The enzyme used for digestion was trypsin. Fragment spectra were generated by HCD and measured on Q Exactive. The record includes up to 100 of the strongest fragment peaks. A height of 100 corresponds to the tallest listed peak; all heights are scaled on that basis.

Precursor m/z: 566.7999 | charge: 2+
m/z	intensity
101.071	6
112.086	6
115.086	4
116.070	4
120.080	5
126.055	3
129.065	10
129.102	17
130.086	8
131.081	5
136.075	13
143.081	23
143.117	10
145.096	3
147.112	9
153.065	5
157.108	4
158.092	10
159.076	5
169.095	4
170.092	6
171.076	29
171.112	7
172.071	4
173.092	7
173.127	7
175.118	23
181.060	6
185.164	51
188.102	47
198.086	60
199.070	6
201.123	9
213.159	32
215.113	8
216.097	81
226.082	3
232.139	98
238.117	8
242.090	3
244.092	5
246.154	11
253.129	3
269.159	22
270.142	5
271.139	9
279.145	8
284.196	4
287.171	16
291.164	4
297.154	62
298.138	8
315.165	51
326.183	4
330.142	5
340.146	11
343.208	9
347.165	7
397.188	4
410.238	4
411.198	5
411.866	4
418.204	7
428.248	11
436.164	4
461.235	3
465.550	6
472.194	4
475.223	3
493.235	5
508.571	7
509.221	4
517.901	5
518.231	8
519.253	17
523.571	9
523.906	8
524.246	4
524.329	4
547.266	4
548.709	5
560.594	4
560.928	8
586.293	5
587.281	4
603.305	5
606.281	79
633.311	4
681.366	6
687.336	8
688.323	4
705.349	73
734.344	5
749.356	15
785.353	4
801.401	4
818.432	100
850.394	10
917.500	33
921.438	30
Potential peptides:
1. NTVLVSTADGR	near certain, 99%
Formula: C46H81N15O18
Precursor error: -2.8 ppm
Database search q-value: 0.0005
Precursor neutral mass: 1131.585 Da
Order not shown by the fragments: N1-T2
Ion assignments: Imm-R-17 at 112.086, internal-TA-28 at 145.096, y(1)-18 at 157.108, y(1)-17 at 158.092, internal-TA at 173.092, internal-TV-28 at 173.127, y(1) at 175.118, internal-VL-28 at 185.164, a(2) at 188.102, b(2)-18 at 198.086, b(2)-17 at 199.070, internal-TV at 201.123, internal-VL at 213.159, y(2)-17 at 215.113, b(2) at 216.097, y(2) at 232.139, internal-ADG at 244.092, a(3) at 287.171, b(3)-18 at 297.154, b(3)-17 at 298.138, b(3) at 315.165, y(3)-17 at 330.142, y(3) at 347.165, b(4)-18 at 410.238, y(4) at 418.204, b(4) at 428.248, y(5) at 519.253, y(6) at 606.281, y(7)-18 at 687.336, y(7)-17 at 688.323, y(7) at 705.349, y(8)-17 at 801.401, y(8) at 818.432, y(9) at 917.500